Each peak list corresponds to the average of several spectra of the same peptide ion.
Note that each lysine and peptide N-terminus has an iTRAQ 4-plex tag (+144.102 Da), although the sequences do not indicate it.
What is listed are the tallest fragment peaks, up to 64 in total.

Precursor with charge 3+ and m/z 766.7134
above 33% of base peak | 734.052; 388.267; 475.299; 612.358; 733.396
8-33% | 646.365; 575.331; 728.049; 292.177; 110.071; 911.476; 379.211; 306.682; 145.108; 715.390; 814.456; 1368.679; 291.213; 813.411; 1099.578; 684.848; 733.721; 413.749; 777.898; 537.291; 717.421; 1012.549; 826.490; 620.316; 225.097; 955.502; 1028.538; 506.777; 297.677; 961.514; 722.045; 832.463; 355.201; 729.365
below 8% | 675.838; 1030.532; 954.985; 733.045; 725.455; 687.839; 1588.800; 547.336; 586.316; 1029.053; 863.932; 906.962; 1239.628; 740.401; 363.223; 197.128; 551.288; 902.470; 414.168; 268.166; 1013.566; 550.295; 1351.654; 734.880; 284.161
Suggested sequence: FSPVASVES[+79.9663]ASGETLHSPK (prob. 0.99)
PTMs: phosphorylation on S9; Elemental formula: C92[13C]6H157N24[15N]2O35P; Protein match: Alpha-2-HS-glycoprotein (Ahsg, P29699); Protein positions: 304-322; Order not shown by the fragments: P3-V4, S9-A10, G12-E13
Assigned peaks: 110.071: H immonium | 145.108: tag ion | 197.128: PV internal | 225.097: HS internal | 268.166: PVA internal | 284.161: SPV internal | 291.213: y1 | 292.177: b1 | 297.677: y4-H2O++ | 306.682: y4++ | 355.201: SPVA internal | 363.223: y5++ | 379.211: b2 | 388.267: y2 | 413.749: y6++ | 475.299: y3 | 506.777: y8++ | 547.336: a4 | 550.295: y9++ | 575.331: b4 | 612.358: y4 | 620.316: y11-H3PO4++ | 646.365: b5 | 684.848: y12-H3PO4++ | 715.390: b6-H2O | 725.455: y5 | 733.396: b6 | 734.052: parent-H3PO4+++ | 777.898: y14-H3PO4++ | 813.411: y15-H3PO4++ | 814.456: b7-H2O | 826.490: y6 | 832.463: b7 | 906.962: b17-H3PO4++ | 911.476: y17-H3PO4++ | 954.985: y18-H3PO4++ | 955.502: y18-H3PO4++ isotope | 961.514: b8 | 1012.549: y8 | 1013.566: y8 isotope | 1030.532: b9-H3PO4 | 1099.578: y9 | 1239.628: y11-H3PO4 | 1368.679: y12-H3PO4 | 1588.800: b15-H3PO4

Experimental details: Source species: Mus musculus. These are HCD spectra.